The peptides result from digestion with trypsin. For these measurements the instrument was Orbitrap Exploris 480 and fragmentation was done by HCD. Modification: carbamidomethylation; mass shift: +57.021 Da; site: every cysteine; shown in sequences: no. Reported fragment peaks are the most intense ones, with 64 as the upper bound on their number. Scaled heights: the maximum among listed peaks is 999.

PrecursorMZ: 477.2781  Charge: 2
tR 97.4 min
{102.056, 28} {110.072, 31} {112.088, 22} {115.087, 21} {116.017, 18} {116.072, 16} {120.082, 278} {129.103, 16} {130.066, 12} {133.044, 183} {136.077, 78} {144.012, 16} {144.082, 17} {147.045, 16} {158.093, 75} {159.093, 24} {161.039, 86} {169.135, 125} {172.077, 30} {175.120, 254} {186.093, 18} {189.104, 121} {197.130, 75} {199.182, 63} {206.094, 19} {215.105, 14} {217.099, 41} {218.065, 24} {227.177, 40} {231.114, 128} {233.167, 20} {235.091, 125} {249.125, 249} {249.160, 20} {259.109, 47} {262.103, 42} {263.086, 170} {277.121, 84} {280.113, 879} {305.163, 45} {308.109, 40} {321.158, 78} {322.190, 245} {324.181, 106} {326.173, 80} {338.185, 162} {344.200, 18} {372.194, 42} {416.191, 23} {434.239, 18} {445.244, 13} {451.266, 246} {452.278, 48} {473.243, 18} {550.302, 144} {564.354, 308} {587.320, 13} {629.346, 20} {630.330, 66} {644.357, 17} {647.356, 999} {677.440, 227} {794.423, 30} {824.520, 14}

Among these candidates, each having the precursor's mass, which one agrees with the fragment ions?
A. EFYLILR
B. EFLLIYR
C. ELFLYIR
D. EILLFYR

B, which is EFLLIYR. How many b and y ions does each candidate match? 3 for A, 6 for B, 3 for C and 2 for D.

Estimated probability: 0.99
Peak labels: 175.120 is y1, 338.185 is y2, 451.266 is y3, 564.354 is y4, 677.440 is y5, 277.121 is b2, 158.093 is y1-17, 321.158 is y2-17, 434.239 is y3-17, 259.109 is b2-18, 372.194 is b3-18, 102.056 is a1, 249.125 is a2, 112.088 is immonium R-17, 120.082 is immonium F, 136.077 is immonium Y